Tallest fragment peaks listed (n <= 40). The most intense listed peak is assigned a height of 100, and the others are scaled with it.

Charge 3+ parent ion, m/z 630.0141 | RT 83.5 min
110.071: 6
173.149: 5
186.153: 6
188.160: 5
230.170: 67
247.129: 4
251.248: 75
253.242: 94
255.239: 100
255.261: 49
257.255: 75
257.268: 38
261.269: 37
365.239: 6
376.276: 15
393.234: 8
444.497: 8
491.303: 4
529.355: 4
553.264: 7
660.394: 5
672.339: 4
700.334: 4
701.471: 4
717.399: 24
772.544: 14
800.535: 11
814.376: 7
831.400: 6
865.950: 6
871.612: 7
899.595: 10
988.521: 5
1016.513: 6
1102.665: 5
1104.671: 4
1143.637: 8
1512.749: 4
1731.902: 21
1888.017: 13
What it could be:
* [TMT6plex]-YC[Carbamidomethyl]FNK[TMT6plex]PEDK[TMT6plex] | 0.90
Modifications: a TMT 6/10/11-plex tag on the N-terminus, carbamidomethylation on C2, a TMT 6/10/11-plex tag on K5 and a TMT 6/10/11-plex tag on K9
Elemental formula: C77[13C]12H137N16[15N]3O23S
Theoretical neutral mass: 1887.0169 Da
Precursor error: +1.9 ppm
Intensity explained: 21%
Species: Cyprinodon variegatus
Neutral mass: 1887.020 Da
Specificity: one end was not made by the enzyme
Order taken from the database: P6-E7
Fragment annotation:
110.071: 6 <?>
173.149: 5 <?>
186.153: 6 <?>
188.160: 5 <?>
230.170: 67 <cleaved tag>
247.129: 4 <?>
251.248: 75 <?>
253.242: 94 <?>
255.239: 100 <?>
255.261: 49 <?>
257.255: 75 <?>
257.268: 38 <?>
261.269: 37 <?>
365.239: 6 <a1>
376.276: 15 <y1>
393.234: 8 <b1>
444.497: 8 <?>
491.303: 4 <y2>
529.355: 4 <?>
553.264: 7 <b2>
660.394: 5 <?>
672.339: 4 <a3>
700.334: 4 <b3>
701.471: 4 <?>
717.399: 24 <y4>
772.544: 14 <?>
800.535: 11 <?>
814.376: 7 <b4>
831.400: 6 <?>
865.950: 6 <?>
871.612: 7 <?>
899.595: 10 <?>
988.521: 5 <?>
1016.513: 6 <?>
1102.665: 5 <?>
1104.671: 4 <?>
1143.637: 8 <?>
1512.749: 4 <b8>
1731.902: 21 <?>
1888.017: 13 <precursor>

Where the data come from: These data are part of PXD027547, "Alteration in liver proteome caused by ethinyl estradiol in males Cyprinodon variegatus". The specimen is from Cyprinodon variegatus. Conditions of this sample: run type: fraction series; material: liver; sex: male; TMT mix: 5 ethinyl estradiol 100 ng/L pools and 5 solvent control (DMSO) pools; time: 7 days exposure. The proteins had been digested by trypsin. The measurements were made on LTQ Orbitrap Elite.